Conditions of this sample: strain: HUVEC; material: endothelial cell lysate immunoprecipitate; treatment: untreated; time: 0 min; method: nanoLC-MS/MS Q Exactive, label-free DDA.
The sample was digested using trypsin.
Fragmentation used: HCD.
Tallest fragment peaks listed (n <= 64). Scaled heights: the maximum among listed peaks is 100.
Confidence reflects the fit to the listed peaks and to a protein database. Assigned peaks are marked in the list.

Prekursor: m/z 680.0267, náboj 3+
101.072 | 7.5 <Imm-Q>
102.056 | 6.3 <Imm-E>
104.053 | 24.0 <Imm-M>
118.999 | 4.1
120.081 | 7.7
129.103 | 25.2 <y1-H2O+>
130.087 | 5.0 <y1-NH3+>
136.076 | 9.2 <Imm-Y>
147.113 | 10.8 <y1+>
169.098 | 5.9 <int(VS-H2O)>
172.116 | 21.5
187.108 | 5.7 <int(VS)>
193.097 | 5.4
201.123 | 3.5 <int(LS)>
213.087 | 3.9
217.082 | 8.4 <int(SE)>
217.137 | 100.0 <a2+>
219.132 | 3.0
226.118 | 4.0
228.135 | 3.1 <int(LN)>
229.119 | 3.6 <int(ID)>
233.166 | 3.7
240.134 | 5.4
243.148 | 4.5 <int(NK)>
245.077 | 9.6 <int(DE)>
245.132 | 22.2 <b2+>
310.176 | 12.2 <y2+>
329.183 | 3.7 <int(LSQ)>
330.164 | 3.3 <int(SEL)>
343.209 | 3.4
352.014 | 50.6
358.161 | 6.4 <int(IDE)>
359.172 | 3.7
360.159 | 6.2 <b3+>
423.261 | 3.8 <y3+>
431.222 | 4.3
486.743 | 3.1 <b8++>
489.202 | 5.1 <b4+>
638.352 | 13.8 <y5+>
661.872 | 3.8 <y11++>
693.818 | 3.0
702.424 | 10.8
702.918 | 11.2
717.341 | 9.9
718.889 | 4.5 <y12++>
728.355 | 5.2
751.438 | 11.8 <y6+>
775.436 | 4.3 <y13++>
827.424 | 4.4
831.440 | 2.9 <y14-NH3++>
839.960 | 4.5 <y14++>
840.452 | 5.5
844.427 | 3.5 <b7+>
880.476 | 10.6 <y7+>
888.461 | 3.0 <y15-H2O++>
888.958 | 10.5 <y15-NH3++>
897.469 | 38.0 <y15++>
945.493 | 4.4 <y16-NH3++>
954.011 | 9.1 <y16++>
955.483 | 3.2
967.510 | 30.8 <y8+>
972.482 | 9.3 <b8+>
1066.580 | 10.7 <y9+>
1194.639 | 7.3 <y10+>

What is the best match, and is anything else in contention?
- MIDELNKQVSELSQLYK	0.99

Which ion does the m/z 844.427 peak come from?
m/z 844.427 is due to b7+, that is, the first 7 residues (MIDELNK), charge 1+.